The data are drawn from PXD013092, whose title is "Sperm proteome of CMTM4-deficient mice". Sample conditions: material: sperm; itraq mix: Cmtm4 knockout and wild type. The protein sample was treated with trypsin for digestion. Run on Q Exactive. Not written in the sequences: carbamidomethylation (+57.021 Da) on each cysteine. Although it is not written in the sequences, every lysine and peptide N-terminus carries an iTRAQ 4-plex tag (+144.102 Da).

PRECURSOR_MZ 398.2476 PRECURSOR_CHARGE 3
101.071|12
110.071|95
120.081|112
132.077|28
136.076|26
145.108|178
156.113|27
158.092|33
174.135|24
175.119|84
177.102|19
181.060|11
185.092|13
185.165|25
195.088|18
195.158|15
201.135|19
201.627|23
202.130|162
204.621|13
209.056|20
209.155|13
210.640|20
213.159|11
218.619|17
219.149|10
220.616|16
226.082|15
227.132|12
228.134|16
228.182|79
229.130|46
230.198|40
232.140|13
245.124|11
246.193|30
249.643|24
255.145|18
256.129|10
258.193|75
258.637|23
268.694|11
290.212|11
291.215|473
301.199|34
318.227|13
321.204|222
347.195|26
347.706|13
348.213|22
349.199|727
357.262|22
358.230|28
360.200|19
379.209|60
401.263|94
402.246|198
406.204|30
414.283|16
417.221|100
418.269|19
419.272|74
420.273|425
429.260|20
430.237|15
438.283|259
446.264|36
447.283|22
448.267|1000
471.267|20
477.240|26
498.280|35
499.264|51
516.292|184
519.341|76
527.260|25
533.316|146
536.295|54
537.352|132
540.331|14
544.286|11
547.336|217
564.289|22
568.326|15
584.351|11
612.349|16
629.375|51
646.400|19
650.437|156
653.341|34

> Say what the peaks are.
291.215: y1; 419.272: y2; 533.316: y3; 646.400: y4; 202.130: b1; 349.199: b2; 448.267: b3; 547.336: b4; 401.263: y2-H2O; 402.246: y2-NH3; 201.627: y2-NH3 2+; 516.292: y3-NH3; 629.375: y4-NH3; 174.135: a1; 321.204: a2; 420.273: a3; 519.341: a4; 185.165: int. VI-CO; 213.159: int. VI; 228.134: int. IN; 101.071: Imm-Q; 120.081: Imm-F; 145.108: cleaved tag

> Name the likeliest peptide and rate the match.
GFVVINQK, confident

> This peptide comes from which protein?
T-complex protein 1 subunit zeta (Cct6a, P80317), residues 288 to 295 (shared; other genes: 1).

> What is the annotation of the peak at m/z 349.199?
m/z 349.199 = b2; the first 2 residues (GF), charge 1+.

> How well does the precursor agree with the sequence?
Against the calculated m/z of 398.2479, the error is -0.8 ppm.